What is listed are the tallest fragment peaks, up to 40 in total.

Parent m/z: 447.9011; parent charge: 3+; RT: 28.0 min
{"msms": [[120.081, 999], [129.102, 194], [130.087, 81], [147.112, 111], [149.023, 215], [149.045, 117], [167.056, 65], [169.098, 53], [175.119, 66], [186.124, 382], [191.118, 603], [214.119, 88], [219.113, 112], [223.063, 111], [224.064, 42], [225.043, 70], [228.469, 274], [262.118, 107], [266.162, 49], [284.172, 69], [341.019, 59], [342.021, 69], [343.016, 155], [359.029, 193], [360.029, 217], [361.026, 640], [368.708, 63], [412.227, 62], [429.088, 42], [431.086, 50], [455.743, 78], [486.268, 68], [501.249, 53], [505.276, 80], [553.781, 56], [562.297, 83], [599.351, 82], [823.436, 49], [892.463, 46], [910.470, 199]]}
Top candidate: AFNVSSHLTTHK 99%
Modifications: none
Bonds covered: 9 of 11
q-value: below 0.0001
Protein match: Zinc finger protein 714 (ZNF714, Q96N38)
Taxon: Homo sapiens
Residues whose order the peaks leave open: A1-F2
Fragment annotation: 120.081 [immonium F], 129.102 [y1-H2O], 130.087 [y1-NH3], 147.112 [y1], 186.124 [int NV-CO], 191.118 [a2], 214.119 [int NV], 219.113 [b2], 262.118 [int FN], 266.162 [y2-H2O], 284.172 [y2], 368.708 [y6++], 412.227 [y7++], 455.743 [y8++], 486.268 [y4], 501.249 [b5-H2O], 505.276 [y9++], 553.781 [y10-NH3++], 562.297 [y10++], 599.351 [y5], 823.436 [y7], 892.463 [y8-H2O], 910.470 [y8]

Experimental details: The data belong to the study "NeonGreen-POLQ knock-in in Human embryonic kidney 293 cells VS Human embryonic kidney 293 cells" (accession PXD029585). Organism: Homo sapiens. Protease used: trypsin. Recorded with HCD fragmentation (instrument: Orbitrap Exploris 480).